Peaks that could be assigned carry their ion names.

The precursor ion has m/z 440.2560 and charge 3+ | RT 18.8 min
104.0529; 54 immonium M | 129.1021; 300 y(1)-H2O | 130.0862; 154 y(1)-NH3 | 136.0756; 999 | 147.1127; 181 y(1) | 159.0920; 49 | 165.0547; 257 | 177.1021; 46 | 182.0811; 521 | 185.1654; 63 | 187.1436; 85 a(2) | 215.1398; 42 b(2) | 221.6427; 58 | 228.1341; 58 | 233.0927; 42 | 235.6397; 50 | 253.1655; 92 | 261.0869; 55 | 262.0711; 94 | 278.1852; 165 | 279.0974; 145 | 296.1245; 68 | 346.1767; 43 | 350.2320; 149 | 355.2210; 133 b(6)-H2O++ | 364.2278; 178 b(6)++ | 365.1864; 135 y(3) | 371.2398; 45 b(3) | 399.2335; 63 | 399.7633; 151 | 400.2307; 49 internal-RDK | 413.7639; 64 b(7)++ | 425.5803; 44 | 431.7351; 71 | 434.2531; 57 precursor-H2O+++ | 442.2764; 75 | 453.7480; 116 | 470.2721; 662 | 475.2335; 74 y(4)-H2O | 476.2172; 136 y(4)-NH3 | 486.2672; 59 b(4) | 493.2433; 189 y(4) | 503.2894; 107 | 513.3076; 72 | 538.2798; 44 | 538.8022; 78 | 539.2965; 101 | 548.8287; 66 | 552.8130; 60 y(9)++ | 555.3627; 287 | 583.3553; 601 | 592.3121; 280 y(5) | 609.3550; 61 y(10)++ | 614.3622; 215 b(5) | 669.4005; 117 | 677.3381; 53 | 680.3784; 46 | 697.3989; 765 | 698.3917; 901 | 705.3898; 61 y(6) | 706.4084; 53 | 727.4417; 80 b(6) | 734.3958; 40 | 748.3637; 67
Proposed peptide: TLRDKLVQSMK
Conf.: very strong
Monoisotopic mass: 1317.7439 Da | Share of listed intensity explained: 26% | Species: Akkermansia muciniphila | Observed mass: 1317.746 Da | Order not fixed by the main ion series: S9-M10
Apparently also in the isolation window: IREALNY/2 at m/z 439.74, with 182.0811 (y(1)), 296.1245 (y(2)), 399.2335 (b(3)), 470.2721 (b(4)), 583.3553 (b(5)), 697.3989 (b(6))

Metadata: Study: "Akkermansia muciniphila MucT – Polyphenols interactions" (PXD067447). The sample originates from Akkermansia muciniphila ATCC BAA-835. Sample details: strain: MucT (ATCC BAA-835); material: cells; medium: basal medium; treatment: vehicle control; time: 12 h. Digest: trypsin. Instrument: Orbitrap Exploris 480 (fragmentation by HCD).